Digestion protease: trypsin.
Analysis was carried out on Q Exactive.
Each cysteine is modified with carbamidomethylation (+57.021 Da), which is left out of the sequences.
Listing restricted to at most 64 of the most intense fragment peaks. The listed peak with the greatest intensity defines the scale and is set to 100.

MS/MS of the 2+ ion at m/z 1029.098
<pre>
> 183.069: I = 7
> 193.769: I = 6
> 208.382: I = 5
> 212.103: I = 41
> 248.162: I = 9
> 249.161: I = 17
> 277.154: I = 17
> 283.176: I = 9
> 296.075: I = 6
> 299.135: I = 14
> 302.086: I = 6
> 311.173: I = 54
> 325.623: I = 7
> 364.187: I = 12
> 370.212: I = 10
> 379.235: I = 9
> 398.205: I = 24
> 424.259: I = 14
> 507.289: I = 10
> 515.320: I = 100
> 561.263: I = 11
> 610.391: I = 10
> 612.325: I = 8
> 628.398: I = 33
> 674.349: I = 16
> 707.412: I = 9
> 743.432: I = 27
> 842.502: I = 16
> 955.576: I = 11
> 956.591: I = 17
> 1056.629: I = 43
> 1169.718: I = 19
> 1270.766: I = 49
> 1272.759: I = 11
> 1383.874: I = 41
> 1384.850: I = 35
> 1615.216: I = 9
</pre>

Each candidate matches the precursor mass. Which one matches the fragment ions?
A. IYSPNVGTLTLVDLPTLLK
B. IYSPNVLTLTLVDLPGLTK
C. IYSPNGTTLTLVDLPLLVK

IYSPNVLTLTLVDLPGLTK, option B. The b and y ions that match come to 3 for A, 12 for B and 2 for C.

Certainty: 99%
Explained peaks: int. PN 212.103 | y2 248.162 | a2 249.161 | b2 277.154 | int. SPN 299.135 | int. PNV 311.173 | b3 364.187 | int. SPNV 398.205 | int. PNVL 424.259 | y5 515.320 | y6-18 610.391 | y6 628.398 | b6 674.349 | y7 743.432 | y8 842.502 | y9 955.576 | y10 1056.629 | y11 1169.718 | y12 1270.766